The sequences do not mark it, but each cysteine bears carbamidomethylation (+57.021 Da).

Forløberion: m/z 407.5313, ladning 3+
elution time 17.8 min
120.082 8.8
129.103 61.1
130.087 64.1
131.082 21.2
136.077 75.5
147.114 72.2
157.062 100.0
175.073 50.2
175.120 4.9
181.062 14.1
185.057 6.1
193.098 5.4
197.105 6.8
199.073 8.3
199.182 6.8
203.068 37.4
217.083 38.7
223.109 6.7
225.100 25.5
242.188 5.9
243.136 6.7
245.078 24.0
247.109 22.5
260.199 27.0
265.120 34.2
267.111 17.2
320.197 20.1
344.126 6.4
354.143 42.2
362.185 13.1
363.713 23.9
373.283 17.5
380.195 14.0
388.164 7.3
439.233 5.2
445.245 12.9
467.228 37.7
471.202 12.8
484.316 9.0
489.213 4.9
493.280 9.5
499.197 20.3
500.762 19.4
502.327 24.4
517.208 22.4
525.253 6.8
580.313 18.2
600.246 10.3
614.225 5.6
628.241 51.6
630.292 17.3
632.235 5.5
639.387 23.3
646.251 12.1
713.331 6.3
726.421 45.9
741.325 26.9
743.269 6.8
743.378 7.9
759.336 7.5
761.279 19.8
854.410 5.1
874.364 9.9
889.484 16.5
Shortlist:
  SDEYSHELLK (high)
Modifications: none | Mass error: -0.0 ppm | Intensity explained: 55% | Bonds covered: 8 of 9 | Protein match: Large ribosomal subunit protein uL5 (rplE, Q1Q145) | Residues: 170-179 | Neutral mass: 1219.572 Da | Residues whose order the peaks leave open: S1-D2
Matched peaks:
mz,ion
129.103,y1-H2O
130.087,y1-NH3
136.077,Imm-Y
147.114,y1
175.073,a2
185.057,b2-H2O
203.068,b2
242.188,y2-H2O
260.199,y2
320.197,y5++
354.143,int. SHE
362.185,int. HEL-H2O
363.713,y6++
373.283,y3
380.195,int. HEL
388.164,int. YSH
445.245,y7++
467.228,int. SHEL
484.316,y4-H2O
493.280,int. HELL
500.762,y8-H2O++
502.327,y4
517.208,int. EYSH
639.387,y5
726.421,y6
889.484,y7

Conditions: Species of origin: Candidatus Kuenenia stuttgartensis. Sample details: run type: fraction series; strain: CSTR1; material: cell extract; extract: size exclusion fraction F3 (0.5 mL); fraction: F3. The protease here was trypsin. Acquired on Orbitrap Fusion with HCD.